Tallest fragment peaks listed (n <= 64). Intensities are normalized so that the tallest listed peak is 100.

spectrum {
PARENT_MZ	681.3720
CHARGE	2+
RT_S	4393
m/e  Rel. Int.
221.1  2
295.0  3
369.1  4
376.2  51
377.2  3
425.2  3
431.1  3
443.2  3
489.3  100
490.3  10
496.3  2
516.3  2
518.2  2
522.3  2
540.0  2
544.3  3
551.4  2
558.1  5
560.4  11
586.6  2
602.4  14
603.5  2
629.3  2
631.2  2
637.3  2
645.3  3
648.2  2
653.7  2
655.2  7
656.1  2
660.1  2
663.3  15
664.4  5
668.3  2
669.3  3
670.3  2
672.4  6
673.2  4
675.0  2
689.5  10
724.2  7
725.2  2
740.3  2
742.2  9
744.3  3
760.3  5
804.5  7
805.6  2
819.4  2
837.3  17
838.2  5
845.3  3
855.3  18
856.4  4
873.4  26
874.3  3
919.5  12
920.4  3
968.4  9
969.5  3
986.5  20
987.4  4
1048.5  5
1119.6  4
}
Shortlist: {"ELAEDDSILK(+229.16)": "99%"}
Mods: a TMT 6/10/11-plex tag on K10
Precursor mass error: +0.4 ppm
Backbone bonds with an ion: 8 of 9
From protein: ATP synthase F(0) complex subunit e, mitochondrial (ATP5ME, P56385)
Location: 60-69
Neutral mass: 1360.729 Da
Ions assigned: 376.2 [y1] | 377.2 [y1 13C] | 425.2 [b4-H2O] | 443.2 [b4] | 489.3 [y2] | 490.3 [y2 13C] | 558.1 [b5] | 560.4 [y8++] | 602.4 [y3] | 603.5 [y3 13C] | 655.2 [b6-H2O] | 656.1 [b6-H2O 13C] | 673.2 [b6] | 689.5 [y4] | 742.2 [b7-H2O] | 760.3 [b7] | 804.5 [y5] | 805.6 [y5 13C] | 855.3 [b8-H2O] | 856.4 [b8-H2O 13C] | 873.4 [b8] | 874.3 [b8 13C] | 919.5 [y6] | 920.4 [y6 13C] | 968.4 [b9-H2O] | 969.5 [b9-H2O 13C] | 986.5 [b9] | 987.4 [b9 13C] | 1048.5 [y7] | 1119.6 [y8]

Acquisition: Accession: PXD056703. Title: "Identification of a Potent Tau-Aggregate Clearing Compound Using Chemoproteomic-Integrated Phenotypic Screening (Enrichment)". Material from Homo sapiens was analysed. The sample: strain: SH-SY5Y; material: cell lysate; extract: streptavidin enrichment of probe-labelled proteins. The proteins were cleaved with trypsin. Acquired on Orbitrap Fusion Lumos with CID. Fragment masses are of low resolution, good to about 0.5 m/z.